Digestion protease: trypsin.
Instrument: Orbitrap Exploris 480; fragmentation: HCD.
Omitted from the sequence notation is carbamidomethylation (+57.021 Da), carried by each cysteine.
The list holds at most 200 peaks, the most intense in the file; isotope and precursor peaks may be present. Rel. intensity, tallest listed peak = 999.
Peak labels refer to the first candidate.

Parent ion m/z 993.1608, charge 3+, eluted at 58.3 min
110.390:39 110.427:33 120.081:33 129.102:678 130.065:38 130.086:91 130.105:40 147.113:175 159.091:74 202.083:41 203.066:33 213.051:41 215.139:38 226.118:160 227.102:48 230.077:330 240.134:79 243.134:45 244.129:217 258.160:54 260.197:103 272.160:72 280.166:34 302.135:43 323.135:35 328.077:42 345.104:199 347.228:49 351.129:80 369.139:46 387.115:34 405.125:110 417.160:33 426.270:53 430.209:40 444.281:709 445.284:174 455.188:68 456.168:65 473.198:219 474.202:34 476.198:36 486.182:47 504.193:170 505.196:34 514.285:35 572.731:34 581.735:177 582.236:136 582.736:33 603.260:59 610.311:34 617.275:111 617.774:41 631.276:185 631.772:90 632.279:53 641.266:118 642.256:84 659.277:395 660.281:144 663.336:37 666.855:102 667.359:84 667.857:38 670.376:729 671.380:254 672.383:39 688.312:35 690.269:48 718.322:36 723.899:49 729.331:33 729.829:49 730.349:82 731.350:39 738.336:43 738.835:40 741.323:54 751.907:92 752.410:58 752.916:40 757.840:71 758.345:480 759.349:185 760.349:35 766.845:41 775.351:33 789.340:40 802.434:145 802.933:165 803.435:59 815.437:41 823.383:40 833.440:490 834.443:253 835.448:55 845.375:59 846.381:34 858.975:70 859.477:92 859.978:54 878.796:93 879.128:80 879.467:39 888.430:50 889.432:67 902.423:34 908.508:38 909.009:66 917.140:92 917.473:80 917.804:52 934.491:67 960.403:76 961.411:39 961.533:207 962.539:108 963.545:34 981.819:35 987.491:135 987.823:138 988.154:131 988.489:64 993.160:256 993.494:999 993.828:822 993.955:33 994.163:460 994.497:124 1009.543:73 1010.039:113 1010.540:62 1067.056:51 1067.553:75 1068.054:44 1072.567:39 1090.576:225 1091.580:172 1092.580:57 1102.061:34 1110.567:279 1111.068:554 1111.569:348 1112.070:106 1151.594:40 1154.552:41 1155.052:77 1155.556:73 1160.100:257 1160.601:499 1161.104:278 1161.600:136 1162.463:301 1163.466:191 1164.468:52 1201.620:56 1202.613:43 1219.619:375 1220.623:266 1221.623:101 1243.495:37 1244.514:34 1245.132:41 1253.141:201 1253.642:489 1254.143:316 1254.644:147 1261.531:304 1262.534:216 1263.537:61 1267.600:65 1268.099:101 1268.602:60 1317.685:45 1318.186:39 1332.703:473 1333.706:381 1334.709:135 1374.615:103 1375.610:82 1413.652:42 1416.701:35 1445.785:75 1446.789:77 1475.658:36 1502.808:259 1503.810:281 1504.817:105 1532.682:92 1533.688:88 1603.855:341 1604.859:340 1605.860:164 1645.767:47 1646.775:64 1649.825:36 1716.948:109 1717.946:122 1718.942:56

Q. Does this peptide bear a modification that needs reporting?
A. No modifications to list.

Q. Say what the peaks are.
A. 147.113 is y1; 260.197 is y2; 347.228 is y3; 444.281 is y4; 670.376 is y6; 833.440 is y7; 961.533 is y8; 1090.576 is y9; 1219.619 is y10; 610.311 is y10^2; 1332.703 is y11; 666.855 is y11^2; 1445.785 is y12; 1502.808 is y13; 751.907 is y13^2; 1603.855 is y14; 802.434 is y14^2; 1716.948 is y15; 858.975 is y15^2; 908.508 is y16^2; 1009.543 is y18^2; 1067.056 is y19^2; 1110.567 is y20^2; 1160.100 is y21^2; 1253.141 is y22^2; 230.077 is b2; 345.104 is b3; 473.198 is b4; 659.277 is b5; 758.345 is b6; 845.375 is b7; 960.403 is b8; 1162.463 is b10; 581.735 is b10^2; 1261.531 is b11; 1374.615 is b12; 1475.658 is b13; 738.336 is b13^2; 1532.682 is b14; 766.845 is b14^2; 1645.767 is b15; 823.383 is b15^2; 1154.552 is b20^2; 1267.600 is b22^2; 129.102 is y1-H2O; 130.086 is y1-NH3; 426.270 is y4-H2O; 1072.567 is y9-H2O; 1102.061 is y20-NH3^2; 1151.594 is y21-NH3^2; 213.051 is b2-NH3; 328.077 is b3-NH3; 455.188 is b4-H2O; 456.168 is b4-NH3; 641.266 is b5-H2O; 642.256 is b5-NH3; 741.323 is b6-NH3; 572.731 is b10-H2O^2; 1244.514 is b11-NH3; 729.331 is b13-H2O^2; 729.829 is b13-NH3^2; 757.840 is b14-H2O^2; 202.083 is a2; 730.349 is a6; 987.491 is prec-NH3^3; 993.160 is prec^3; 203.066 is internal SD; 215.139 is internal IT; 227.102 is internal PE; 243.134 is internal LE; 244.129 is internal DK; 272.160 is internal ITG; 302.135 is internal VSD; 405.125 is internal SDSD; 417.160 is internal DSDV; 430.209 is internal DKW; 159.091 is immonium W; 130.105 is y1-H2O M+1; 445.284 is y4 M+1; 474.202 is b4 M+1; 582.236 is b10^2 M+1; 582.736 is b10^2 M+2; 660.281 is b5 M+1; 667.359 is y11^2 M+1; 667.857 is y11^2 M+2; 671.380 is y6 M+1; 672.383 is y6 M+2; 731.350 is a6 M+1; 738.835 is b13^2 M+1; 752.410 is y13^2 M+1; 752.916 is y13^2 M+2; 759.349 is b6 M+1; 760.349 is b6 M+2; 802.933 is y14^2 M+1; 803.435 is y14^2 M+2; 834.443 is y7 M+1; 835.448 is y7 M+2; 846.381 is b7 M+1; 859.477 is y15^2 M+1; 859.978 is y15^2 M+2; 909.009 is y16^2 M+1; 961.411 is b8 M+1; 962.539 is y8 M+1; 963.545 is y8 M+2; 987.823 is prec-NH3^3 M+1; 988.154 is prec-NH3^3 M+2; 988.489 is prec-NH3^3 M+3; 1010.039 is y18^2 M+1; 1010.540 is y18^2 M+2; 1067.553 is y19^2 M+1; 1068.054 is y19^2 M+2; 1091.580 is y9 M+1; 1092.580 is y9 M+2; 1111.068 is y20^2 M+1; 1111.569 is y20^2 M+2; 1112.070 is y20^2 M+3; 1155.052 is b20^2 M+1; 1155.556 is b20^2 M+2; 1160.601 is y21^2 M+1; 1161.104 is y21^2 M+2; 1161.600 is y21^2 M+3; 1163.466 is b10 M+1; 1164.468 is b10 M+2; 1220.623 is y10 M+1; 1221.623 is y10 M+2; 1253.642 is y22^2 M+1; 1254.143 is y22^2 M+2; 1254.644 is y22^2 M+3; 1262.534 is b11 M+1; 1263.537 is b11 M+2; 1268.099 is b22^2 M+1; 1268.602 is b22^2 M+2; 1333.706 is y11 M+1; 1334.709 is y11 M+2; 1375.610 is b12 M+1; 1446.789 is y12 M+1; 1503.810 is y13 M+1; 1504.817 is y13 M+2; 1533.688 is b14 M+1; 1604.859 is y14 M+1; 1605.860 is y14 M+2; 1646.775 is b15 M+1; 1717.946 is y15 M+1; 1718.942 is y15 M+2

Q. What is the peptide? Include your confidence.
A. {"NDDKWVSDSDVITGILEEKYPEPSLK": "99%"}

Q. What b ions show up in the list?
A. b2, b3, b4, b5, b6, b7, b8, b10, b11, b12, b13, b14, b15, b20 and b22.

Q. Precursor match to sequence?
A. Since the calculated m/z is 993.1607, the error works out to +0.1 ppm.